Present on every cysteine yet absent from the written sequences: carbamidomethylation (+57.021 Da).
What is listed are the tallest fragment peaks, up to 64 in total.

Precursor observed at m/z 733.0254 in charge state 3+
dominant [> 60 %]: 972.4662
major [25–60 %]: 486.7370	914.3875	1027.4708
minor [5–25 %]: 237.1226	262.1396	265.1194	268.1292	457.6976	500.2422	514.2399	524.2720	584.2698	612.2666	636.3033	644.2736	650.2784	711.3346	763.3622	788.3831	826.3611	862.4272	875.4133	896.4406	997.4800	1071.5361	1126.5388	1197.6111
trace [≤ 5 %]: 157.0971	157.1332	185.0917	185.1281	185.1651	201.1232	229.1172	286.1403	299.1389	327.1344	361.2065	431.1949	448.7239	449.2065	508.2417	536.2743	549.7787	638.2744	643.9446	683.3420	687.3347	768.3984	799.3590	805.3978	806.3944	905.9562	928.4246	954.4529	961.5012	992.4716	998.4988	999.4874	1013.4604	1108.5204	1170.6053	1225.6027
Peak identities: 262.1396 = y2, 361.2065 = y3, 524.2720 = y4, 687.3347 = y5, 788.3831 = y6, 875.4133 = y7, 972.4662 = y8, 486.7370 = y8++, 1071.5361 = y9, 536.2743 = y9++, 1170.6053 = y10, 265.1194 = b2, 508.2417 = b4, 636.3033 = b6, 799.3590 = b7, 914.3875 = b8, 457.6976 = b8++, 1027.4708 = b9, 514.2399 = b9++, 1126.5388 = b10, 1225.6027 = b11, 954.4529 = y8-H2O, 1108.5204 = b10-H2O, 237.1226 = a2, 1197.6111 = a11, 157.0971 = int. PS-CO, 185.0917 = int. PS, 201.1232 = int. DL-CO, 229.1172 = int. DL, 268.1292 = int. PST-H2O, 286.1403 = int. PST, 299.1389 = int. YY-CO, 327.1344 = int. YY, 449.2065 = int. PSTY, 612.2666 = int. PSTYY, 711.3346 = int. PSTYYV
Call: TYKDGAYDLVVPSTYYVDK
Posterior probability: 0.99
Molecular formula: C102H149N21O33
Monoisotopic mass: 2196.0627 Da
Mass error: -3.8 ppm
Bond coverage: 14 of 18
Protein: Spermidine/putrescine-binding periplasmic protein (potD, P0AFK9)
Location: 71-89

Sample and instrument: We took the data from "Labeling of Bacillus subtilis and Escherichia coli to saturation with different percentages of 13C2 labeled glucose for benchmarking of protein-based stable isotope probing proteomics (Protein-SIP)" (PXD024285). Organisms in this study: Escherichia coli and Bacillus subtilis subsp. subtilis 6051-HGW. Benchmark for protein-based stable isotope probing: Escherichia coli and Bacillus subtilis pure cultures were grown to saturation labeling with glucose in which 0 to 10% was replaced by single-carbon labeled 13C2 glucose (eight levels, triplicate cultures). Proteomes were measured to test algorithms estimating 13C content of peptides. Proteolytic enzyme: trypsin. The peptide ions were fragmented by HCD; the mass spectrometer was Q Exactive Plus.